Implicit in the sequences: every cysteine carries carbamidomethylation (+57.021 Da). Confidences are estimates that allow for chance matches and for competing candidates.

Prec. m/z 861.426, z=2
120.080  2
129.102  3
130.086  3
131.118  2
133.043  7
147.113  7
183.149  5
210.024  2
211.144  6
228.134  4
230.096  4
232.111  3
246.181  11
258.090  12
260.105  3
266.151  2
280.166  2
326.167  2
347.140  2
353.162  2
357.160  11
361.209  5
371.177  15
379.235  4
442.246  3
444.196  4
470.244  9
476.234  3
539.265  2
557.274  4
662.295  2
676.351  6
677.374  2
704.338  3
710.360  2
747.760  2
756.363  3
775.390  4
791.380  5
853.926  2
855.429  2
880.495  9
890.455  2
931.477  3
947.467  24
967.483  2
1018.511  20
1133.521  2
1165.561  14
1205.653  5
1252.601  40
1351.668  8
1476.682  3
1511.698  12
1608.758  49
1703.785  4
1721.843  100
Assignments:
y1 147.113
y2 246.181
y3 361.209
y4 476.234
y6 676.351
y7 791.380
y8 890.455
y9 947.467
y10 1018.511
y11 1165.561
y12 1252.601
y13 1351.668
y14 1511.698
y14++ 756.363
y15 1608.758
b2 211.144
b3 371.177
b4 470.244
b5 557.274
b6 704.338
b7 775.390
b9 931.477
b11 1133.521
b14 1476.682
y1-H2O 129.102
y1-NH3 130.086
b3-H2O 353.162
b5-H2O 539.265
a2 183.149
a4 442.246
precursor 1721.843
AGV internal 228.134
PC-CO internal 230.096
CV-CO internal 232.111
PC internal 258.090
CV internal 260.105
CVS internal 347.140
PCV internal 357.160
PCVSFA internal 662.295
immonium F 120.080
immonium C(cam) 133.043
Top hit: LPCVSFAGVDSLDDVK
Chance of being right: 0.99
Calculated monoisotopic mass: 1720.8342 Da; Share of listed intensity explained: 90%; Bond coverage: 15 of 15; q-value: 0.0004; Observed mass: 1720.837 Da

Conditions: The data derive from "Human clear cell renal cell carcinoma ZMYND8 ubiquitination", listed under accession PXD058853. The sample under study is from Homo sapiens. Recorded for this sample: strain: HEK293T; material: cell lysate immunoprecipitate; genotype: overexpression of tagged ZMYND8, ubiquitin and SPOP. Enzyme used for proteolysis: trypsin. The mass spectrometer used for acquisition was LTQ Orbitrap Elite. Fragments with a clear isotope pattern were recalculated as singly charged ions.